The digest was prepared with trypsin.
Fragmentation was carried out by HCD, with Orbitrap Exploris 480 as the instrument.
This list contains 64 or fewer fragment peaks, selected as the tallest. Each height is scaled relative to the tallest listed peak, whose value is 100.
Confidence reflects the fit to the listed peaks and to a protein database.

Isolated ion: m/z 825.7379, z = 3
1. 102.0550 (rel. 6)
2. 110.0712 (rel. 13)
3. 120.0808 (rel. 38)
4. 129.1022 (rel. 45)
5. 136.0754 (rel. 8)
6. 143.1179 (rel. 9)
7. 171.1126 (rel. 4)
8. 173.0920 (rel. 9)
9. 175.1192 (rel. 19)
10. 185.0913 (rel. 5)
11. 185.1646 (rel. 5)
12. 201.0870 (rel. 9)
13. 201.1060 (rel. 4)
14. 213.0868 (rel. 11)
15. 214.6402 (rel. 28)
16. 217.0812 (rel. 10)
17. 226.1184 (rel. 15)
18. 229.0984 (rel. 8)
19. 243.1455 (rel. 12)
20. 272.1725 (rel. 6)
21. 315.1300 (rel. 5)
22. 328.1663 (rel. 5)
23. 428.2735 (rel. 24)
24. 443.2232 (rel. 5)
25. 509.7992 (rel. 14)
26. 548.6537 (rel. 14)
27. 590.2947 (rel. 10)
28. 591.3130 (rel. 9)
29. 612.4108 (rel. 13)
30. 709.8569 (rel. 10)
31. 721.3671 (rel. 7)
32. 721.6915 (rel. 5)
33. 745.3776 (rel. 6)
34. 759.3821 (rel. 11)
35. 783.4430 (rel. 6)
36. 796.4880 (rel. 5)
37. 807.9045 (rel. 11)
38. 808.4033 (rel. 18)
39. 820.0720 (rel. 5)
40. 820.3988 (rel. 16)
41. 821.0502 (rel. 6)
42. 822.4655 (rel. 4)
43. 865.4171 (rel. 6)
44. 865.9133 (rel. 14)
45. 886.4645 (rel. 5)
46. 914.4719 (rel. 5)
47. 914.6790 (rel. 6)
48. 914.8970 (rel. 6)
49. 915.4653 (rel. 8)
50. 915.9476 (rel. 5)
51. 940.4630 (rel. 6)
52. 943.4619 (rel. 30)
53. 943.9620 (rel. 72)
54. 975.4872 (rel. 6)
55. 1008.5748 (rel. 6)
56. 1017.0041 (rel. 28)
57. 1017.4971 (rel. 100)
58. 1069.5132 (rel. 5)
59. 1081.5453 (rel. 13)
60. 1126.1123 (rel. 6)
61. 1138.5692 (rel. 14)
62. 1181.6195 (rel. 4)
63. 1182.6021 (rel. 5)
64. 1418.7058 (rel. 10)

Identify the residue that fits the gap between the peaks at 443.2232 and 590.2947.
Here the gap is 147.0715, a match for phenylalanine (F) with its residue mass of 147.0684.

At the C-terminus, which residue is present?
It is arginine (R).

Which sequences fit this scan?
AENKFGVDFERIESLYEMAAR, very high

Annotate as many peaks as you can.
120.0808,Imm-F
943.4619,y_16++
1017.0041,y_17++
175.1192,y_1+
808.4033,y_13++ iso1
759.3821,b_13-H2O++
807.9045,y_13++
590.2947,b_5+
201.0870,b_2+
173.0920,a_2+
136.0754,Imm-Y
865.4171,y_14++
102.0550,Imm-E
940.4630,y_8+
1069.5132,y_9+
443.2232,b_4+
315.1300,b_3+
820.0720,precursor-NH3+++
1182.6021,y_10+

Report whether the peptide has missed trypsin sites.
2 missed: after K4 and R11.